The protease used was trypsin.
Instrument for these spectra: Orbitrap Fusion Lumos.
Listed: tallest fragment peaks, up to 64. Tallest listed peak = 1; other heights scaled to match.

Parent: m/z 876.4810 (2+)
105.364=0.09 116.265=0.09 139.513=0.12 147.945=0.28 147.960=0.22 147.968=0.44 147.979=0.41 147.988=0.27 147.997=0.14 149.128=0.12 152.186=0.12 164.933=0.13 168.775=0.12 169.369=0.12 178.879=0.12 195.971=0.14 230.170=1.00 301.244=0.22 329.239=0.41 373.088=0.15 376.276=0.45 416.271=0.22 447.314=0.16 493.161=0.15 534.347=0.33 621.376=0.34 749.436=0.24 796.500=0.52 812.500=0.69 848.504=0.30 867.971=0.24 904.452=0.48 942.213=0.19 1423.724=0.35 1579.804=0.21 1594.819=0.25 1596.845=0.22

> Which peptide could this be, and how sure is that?
(tmt)-VSSSGQEVQSSAK(tmt), 99%

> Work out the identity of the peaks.
376.276 [y1], 447.314 [y2], 534.347 [y3], 621.376 [y4], 749.436 [y5], 848.504 [y6], 1423.724 [y12], 329.239 [b1], 416.271 [b2], 904.452 [b7], 301.244 [a1], 867.971 [prec-NH3(2+)], 230.170 [whole tag]